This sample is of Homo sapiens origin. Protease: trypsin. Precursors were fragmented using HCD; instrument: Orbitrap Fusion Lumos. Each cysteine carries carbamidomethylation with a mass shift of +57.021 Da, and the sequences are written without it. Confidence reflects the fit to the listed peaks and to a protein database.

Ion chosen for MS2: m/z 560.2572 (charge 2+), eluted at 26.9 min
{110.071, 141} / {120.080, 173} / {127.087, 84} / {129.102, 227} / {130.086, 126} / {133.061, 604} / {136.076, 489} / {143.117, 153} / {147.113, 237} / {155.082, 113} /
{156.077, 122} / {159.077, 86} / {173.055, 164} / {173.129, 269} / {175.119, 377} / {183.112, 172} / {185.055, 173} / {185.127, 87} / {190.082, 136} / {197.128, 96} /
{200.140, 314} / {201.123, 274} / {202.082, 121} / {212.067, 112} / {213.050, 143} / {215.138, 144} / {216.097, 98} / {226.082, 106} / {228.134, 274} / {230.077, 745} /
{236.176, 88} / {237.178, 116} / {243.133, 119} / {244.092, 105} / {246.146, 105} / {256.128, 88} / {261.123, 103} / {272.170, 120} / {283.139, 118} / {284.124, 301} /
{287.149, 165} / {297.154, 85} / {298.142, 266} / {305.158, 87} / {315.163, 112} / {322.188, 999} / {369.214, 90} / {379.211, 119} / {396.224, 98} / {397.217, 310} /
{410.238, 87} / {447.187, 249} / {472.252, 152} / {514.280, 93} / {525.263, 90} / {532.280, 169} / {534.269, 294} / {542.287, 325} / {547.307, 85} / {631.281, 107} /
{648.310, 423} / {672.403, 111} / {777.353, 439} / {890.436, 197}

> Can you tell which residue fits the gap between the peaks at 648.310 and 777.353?
For a gap of 129.043, the match is glutamate (E), with residue mass 129.043.

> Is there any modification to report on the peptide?
None.

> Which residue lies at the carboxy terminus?
R (arginine).

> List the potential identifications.
DNLENPDFR
P(correct): 99%
Competing matches: nothing close

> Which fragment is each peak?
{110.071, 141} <?> / {120.080, 173} <Imm-F> / {127.087, 84} <?> / {129.102, 227} <?> / {130.086, 126} <?> / {133.061, 604} <?> / {136.076, 489} <?> / {143.117, 153} <?> / {147.113, 237} <?> / {155.082, 113} <?> /
{156.077, 122} <?> / {159.077, 86} <?> / {173.055, 164} <?> / {173.129, 269} <?> / {175.119, 377} <y1> / {183.112, 172} <?> / {185.055, 173} <?> / {185.127, 87} <?> / {190.082, 136} <?> / {197.128, 96} <?> /
{200.140, 314} <?> / {201.123, 274} <?> / {202.082, 121} <a2> / {212.067, 112} <b2-H2O> / {213.050, 143} <b2-NH3> / {215.138, 144} <?> / {216.097, 98} <?> / {226.082, 106} <?> / {228.134, 274} <?> / {230.077, 745} <b2> /
{236.176, 88} <?> / {237.178, 116} <?> / {243.133, 119} <?> / {244.092, 105} <?> / {246.146, 105} <?> / {256.128, 88} <?> / {261.123, 103} <?> / {272.170, 120} <?> / {283.139, 118} <?> / {284.124, 301} <?> /
{287.149, 165} <?> / {297.154, 85} <?> / {298.142, 266} <?> / {305.158, 87} <y2-NH3> / {315.163, 112} <a3> / {322.188, 999} <y2> / {369.214, 90} <?> / {379.211, 119} <?> / {396.224, 98} <?> / {397.217, 310} <?> /
{410.238, 87} <?> / {447.187, 249} <?> / {472.252, 152} <?> / {514.280, 93} <?> / {525.263, 90} <?> / {532.280, 169} <?> / {534.269, 294} <y4> / {542.287, 325} <?> / {547.307, 85} <?> / {631.281, 107} <y5-NH3> /
{648.310, 423} <y5> / {672.403, 111} <?> / {777.353, 439} <y6> / {890.436, 197} <y7>